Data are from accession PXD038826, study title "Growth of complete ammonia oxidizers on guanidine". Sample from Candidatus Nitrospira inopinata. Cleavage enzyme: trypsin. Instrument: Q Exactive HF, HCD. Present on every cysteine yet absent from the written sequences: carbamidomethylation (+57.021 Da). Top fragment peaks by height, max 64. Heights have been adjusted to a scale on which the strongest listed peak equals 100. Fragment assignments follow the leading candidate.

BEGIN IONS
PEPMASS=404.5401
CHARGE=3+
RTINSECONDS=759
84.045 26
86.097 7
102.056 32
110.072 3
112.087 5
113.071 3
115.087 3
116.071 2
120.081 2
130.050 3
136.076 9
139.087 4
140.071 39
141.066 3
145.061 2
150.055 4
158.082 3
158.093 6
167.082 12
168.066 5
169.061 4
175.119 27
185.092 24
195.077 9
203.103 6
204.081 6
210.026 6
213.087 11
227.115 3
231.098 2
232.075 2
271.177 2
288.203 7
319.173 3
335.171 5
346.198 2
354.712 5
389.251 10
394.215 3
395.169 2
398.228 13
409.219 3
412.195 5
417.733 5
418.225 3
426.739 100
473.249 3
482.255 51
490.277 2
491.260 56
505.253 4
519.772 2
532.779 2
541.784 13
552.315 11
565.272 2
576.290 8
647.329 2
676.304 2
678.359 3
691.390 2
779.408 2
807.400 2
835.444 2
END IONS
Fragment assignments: 84.05: Imm-E-H2O; 86.10: Imm-L/I; 102.06: a1; 112.09: Imm-R-NH3; 136.08: Imm-Y; 145.06: GS internal; 158.09: y1-NH3; 175.12: y1; 203.10: a2; 213.09: b2-H2O; 231.10: b2; 271.18: y2-NH3; 288.20: y2; 346.20: y5-NH3^2+; 354.71: y5^2+; 389.25: y3; 398.23: y6^2+; 417.73: y7-H2O^2+; 418.23: y7-NH3^2+; 426.74: y7^2+; 482.26: y8-H2O^2+; 491.26: y8^2+; 532.78: y9-H2O^2+; 541.78: y9^2+; 552.32: y4; 691.39: y5-NH3; 835.44: y7-NH3
Candidate sequences:
* ETEGSRYTLR, probability 99%
Modified residues: none; Elemental formula: C50H82N16O19; Precursor mass error: +3.5 ppm; Intensity explained: 69%; Bonds covered: 9 of 9; Protein: Chlorite dismutase (cld, A0A0S4KKY5); Protein positions: 210-219; Taxon: Candidatus Nitrospira; Measured neutral mass: 1210.598 Da
Likely co-fragmented peptide: CAAWSGR/2 at m/z 404.18, with 232.08: b2; 319.17: y3; 505.25: y4; 576.29: y5; 647.33: y6